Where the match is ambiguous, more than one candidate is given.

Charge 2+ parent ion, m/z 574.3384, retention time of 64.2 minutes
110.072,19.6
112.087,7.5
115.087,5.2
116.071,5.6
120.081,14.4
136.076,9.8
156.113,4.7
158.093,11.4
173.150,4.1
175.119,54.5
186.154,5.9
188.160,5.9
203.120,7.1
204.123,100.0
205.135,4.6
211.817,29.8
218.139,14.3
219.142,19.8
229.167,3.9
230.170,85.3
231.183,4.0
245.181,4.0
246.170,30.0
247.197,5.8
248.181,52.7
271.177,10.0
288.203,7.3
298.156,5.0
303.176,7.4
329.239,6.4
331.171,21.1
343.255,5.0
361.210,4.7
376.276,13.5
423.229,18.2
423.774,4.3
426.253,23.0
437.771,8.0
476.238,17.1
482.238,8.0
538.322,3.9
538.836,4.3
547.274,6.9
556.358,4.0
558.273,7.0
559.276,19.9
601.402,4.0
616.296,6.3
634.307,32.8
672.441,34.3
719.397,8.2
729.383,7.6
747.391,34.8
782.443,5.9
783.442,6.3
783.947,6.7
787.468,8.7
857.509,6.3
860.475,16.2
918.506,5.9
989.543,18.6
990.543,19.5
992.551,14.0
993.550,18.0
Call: (tmt)-MDASLLLR - 99%
Modifications: a TMT 6/10/11-plex tag on the N-terminus | Error: -1.0 ppm | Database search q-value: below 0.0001 | Order not fixed by the main ion series: none
Peak identities:
110.072,19.6 "unassigned"
112.087,7.5 "imm. R-NH3"
115.087,5.2 "unassigned"
116.071,5.6 "unassigned"
120.081,14.4 "unassigned"
136.076,9.8 "unassigned"
156.113,4.7 "unassigned"
158.093,11.4 "y1-NH3+"
173.150,4.1 "unassigned"
175.119,54.5 "y1+"
186.154,5.9 "unassigned"
188.160,5.9 "unassigned"
203.120,7.1 "unassigned"
204.123,100.0 "unassigned"
205.135,4.6 "unassigned"
211.817,29.8 "unassigned"
218.139,14.3 "unassigned"
219.142,19.8 "unassigned"
229.167,3.9 "unassigned"
230.170,85.3 "tag ion"
231.183,4.0 "unassigned"
245.181,4.0 "unassigned"
246.170,30.0 "unassigned"
247.197,5.8 "unassigned"
248.181,52.7 "unassigned"
271.177,10.0 "y2-NH3+"
288.203,7.3 "y2+"
298.156,5.0 "unassigned"
303.176,7.4 "unassigned"
329.239,6.4 "unassigned"
331.171,21.1 "unassigned"
343.255,5.0 "unassigned"
361.210,4.7 "b1+"
376.276,13.5 "unassigned"
423.229,18.2 "unassigned"
423.774,4.3 "unassigned"
426.253,23.0 "unassigned"
437.771,8.0 "unassigned"
476.238,17.1 "b2+"
482.238,8.0 "unassigned"
538.322,3.9 "unassigned"
538.836,4.3 "unassigned"
547.274,6.9 "b3+"
556.358,4.0 "unassigned"
558.273,7.0 "unassigned"
559.276,19.9 "unassigned"
601.402,4.0 "y5+"
616.296,6.3 "b4-H2O+"
634.307,32.8 "b4+"
672.441,34.3 "y6+"
719.397,8.2 "a5+"
729.383,7.6 "b5-H2O+"
747.391,34.8 "b5+"
782.443,5.9 "unassigned"
783.442,6.3 "unassigned"
783.947,6.7 "unassigned"
787.468,8.7 "y7+"
857.509,6.3 "unassigned"
860.475,16.2 "b6+"
918.506,5.9 "unassigned"
989.543,18.6 "unassigned"
990.543,19.5 "unassigned"
992.551,14.0 "unassigned"
993.550,18.0 "unassigned"

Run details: The sample under study is from Synechococcus elongatus PCC 7942 = FACHB-805. The study installs and optimizes an orthogonal degron system for inducible, controlled protein degradation in the cyanobacterium Synechococcus elongatus PCC 7942. Proteome-wide effects were assessed by TMT-labelled quantitative proteomics comparing uninduced cultures with cultures induced for 2 h and 4 h, three replicates each, all multiplexed in one run. Sample conditions: strain: PCC 7942; method: TMT labelling, nanoLC-MS/MS Q Exactive HF-X, HCD DDA; mixed conditions: uninduced, 2 h induced, 4 h induced degron system (3 replicates each). Cleaved with trypsin.